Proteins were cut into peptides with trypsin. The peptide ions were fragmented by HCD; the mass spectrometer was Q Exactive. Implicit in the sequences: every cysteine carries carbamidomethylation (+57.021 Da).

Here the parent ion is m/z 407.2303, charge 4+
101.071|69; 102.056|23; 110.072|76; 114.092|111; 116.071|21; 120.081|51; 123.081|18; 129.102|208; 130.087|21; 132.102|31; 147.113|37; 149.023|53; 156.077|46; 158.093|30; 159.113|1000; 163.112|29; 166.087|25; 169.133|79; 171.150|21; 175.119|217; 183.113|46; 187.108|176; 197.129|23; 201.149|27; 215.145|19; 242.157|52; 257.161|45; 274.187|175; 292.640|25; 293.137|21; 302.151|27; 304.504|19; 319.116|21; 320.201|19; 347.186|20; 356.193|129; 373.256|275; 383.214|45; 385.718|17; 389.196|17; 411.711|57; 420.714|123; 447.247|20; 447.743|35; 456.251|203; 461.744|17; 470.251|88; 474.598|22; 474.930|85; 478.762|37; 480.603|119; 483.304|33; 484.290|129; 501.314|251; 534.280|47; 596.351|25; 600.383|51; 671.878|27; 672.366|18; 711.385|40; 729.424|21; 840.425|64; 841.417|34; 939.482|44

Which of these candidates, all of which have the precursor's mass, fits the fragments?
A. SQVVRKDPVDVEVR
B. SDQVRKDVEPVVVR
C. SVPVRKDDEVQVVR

Chosen: C (SVPVRKDDEVQVVR).

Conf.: very strong
Annotated peaks: 101.071 (imm Q) | 102.056 (imm E) | 158.093 (y1-NH3) | 159.113 (a2) | 169.133 (int. VP-CO) | 175.119 (y1) | 187.108 (b2) | 197.129 (int. VP) | 257.161 (y2-NH3) | 274.187 (y2) | 373.256 (y3) | 383.214 (b7-NH3(2+)) | 480.603 (y12(3+)) | 483.304 (y4-H2O) | 484.290 (y4-NH3) | 501.314 (y4) | 596.351 (int. PVRKD) | 600.383 (y5) | 671.878 (y11(2+)) | 729.424 (y6)